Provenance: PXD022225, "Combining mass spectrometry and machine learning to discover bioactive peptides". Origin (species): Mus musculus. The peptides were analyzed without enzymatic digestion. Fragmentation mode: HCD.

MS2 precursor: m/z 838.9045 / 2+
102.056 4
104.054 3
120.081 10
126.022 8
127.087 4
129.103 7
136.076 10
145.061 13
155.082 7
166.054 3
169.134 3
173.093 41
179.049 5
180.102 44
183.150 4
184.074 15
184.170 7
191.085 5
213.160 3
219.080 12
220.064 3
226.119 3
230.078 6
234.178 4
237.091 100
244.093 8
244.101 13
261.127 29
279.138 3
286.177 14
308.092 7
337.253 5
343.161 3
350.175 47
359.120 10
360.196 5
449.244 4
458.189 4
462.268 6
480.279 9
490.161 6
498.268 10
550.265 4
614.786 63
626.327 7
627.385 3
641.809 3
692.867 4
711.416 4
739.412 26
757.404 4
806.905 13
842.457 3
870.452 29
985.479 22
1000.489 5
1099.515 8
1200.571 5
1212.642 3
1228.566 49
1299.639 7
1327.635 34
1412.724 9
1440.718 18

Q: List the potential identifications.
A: (ac)-ADLRQLMDNEVLM(ox)A, 99%

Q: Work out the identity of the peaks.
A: {"y2": 237.091, "y3": 350.175, "y4": 449.244, "b4": 498.268, "b5": 626.327, "b6": 739.412, "b7": 870.452, "b8": 985.479, "b9": 1099.515, "b9(2+)": 550.265, "b10": 1228.566, "b10(2+)": 614.786, "b11": 1327.635, "b12": 1440.718, "y2-CH4SO": 173.093, "y2-H2O": 219.080, "y3-CH4SO": 286.177, "a6": 711.416, "a7": 842.457, "a10": 1200.571, "a11": 1299.639, "a12": 1412.724, "p-CH4SO(2+)": 806.905, "VL internal": 213.160, "DN internal": 230.078, "NE internal": 244.093, "LM(ox) internal": 261.127, "NEV internal": 343.161, "DNE internal": 359.120, "VLM(ox) internal": 360.196, "DNEV internal": 458.189, "MDNE internal": 490.161, "Imm-E": 102.056, "Imm-M": 104.054}

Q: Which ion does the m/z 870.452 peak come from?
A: m/z 870.452 corresponds to b7, i.e. the first 7 residues (ADLRQLM), charge 1+.